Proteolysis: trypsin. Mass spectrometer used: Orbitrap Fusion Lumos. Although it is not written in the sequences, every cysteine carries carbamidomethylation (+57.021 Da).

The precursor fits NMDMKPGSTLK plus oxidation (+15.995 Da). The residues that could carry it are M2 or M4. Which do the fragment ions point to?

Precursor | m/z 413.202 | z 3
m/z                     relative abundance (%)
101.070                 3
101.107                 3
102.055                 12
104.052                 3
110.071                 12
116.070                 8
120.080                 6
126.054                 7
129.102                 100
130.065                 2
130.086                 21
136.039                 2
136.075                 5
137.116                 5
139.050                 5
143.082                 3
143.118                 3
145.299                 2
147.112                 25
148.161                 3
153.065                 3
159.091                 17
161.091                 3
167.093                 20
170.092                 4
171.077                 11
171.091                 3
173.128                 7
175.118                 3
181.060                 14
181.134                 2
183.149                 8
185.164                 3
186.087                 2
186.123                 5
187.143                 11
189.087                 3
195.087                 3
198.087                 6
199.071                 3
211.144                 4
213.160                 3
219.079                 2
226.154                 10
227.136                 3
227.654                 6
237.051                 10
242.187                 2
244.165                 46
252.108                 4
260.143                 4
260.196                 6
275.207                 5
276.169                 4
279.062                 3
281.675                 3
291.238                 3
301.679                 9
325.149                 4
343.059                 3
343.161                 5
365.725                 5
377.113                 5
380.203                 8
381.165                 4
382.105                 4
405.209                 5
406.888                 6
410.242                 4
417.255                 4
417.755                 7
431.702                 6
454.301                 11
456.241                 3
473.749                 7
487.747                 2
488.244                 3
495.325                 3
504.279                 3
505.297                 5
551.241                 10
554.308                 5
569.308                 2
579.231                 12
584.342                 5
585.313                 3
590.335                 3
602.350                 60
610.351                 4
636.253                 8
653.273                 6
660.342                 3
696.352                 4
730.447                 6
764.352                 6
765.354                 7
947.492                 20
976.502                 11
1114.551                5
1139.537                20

Position of the modification: M2. Written out: NM[+15.9949]DMKPGSTLK. Placement on M2 fits b3+ at 377.113 and y9+ at 976.502; placement on M4 does not.

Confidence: very likely
Interpreted peaks: 129.102 [y1-H2O+] | 602.350 [y6+] | 147.112 [y1+] | 130.086 [y1-NH3+] | 976.502 [y9+] | 301.679 [y6++] | 636.253 [b5+] | 198.087 [b2-CH4SO+] | 260.196 [y2+] | 730.447 [y7+] | 505.297 [y5+] | 343.161 [int. PGST] | 365.725 [y7++] | 377.113 [b3+] | 584.342 [y6-H2O+] | 456.241 [int. PGSTL] | 104.052 [Imm-M] | 101.107 [Imm-K] | 242.187 [y2-H2O+]